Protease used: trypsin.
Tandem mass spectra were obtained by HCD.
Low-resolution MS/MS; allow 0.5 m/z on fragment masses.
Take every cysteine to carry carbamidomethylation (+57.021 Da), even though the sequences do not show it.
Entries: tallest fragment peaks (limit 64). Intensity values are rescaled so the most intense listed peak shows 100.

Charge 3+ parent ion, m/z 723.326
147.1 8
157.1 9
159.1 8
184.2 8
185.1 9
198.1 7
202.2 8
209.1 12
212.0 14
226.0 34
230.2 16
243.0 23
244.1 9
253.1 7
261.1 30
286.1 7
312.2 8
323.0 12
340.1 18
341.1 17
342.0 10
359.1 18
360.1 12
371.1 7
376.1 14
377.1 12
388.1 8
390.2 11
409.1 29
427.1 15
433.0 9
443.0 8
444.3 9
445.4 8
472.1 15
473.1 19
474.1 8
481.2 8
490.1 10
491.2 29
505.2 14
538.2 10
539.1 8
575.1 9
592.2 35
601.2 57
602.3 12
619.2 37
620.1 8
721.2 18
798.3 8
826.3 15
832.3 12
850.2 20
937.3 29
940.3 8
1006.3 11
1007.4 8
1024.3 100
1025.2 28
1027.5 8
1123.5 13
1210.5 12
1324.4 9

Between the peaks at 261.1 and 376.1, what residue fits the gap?
For a gap of 115.0, the match is aspartate (D), with residue mass 115.0.

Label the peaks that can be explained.
* 147.1 = y1
* 202.2 = a2
* 212.0 = b2-H2O
* 230.2 = b2
* 243.0 = y2-H2O
* 261.1 = y2
* 359.1 = b3-H2O or y3-NH3
* 376.1 = y3
* 472.1 = b4-H2O
* 490.1 = b4
* 491.2 = y4
* 575.1 = y5-NH3
* 592.2 = y5
* 601.2 = b5-H2O
* 602.3 = b5-H2O isotope
* 619.2 = b5
* 620.1 = b5 isotope
* 721.2 = y6
* 826.3 = b7-H2O
* 832.3 = y7-H2O
* 850.2 = y7
* 937.3 = y8
* 940.3 = b8-H2O
* 1006.3 = y9-H2O
* 1007.4 = y9-H2O isotope
* 1024.3 = y9
* 1025.2 = y9 isotope
* 1027.5 = b9-H2O
* 1123.5 = y10
* 1210.5 = y11
* 1324.4 = y12

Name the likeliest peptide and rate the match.
QTFLEPQNSVSSEETDDNK
Estimated confidence: 0.99

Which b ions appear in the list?
b2, b4 and b5.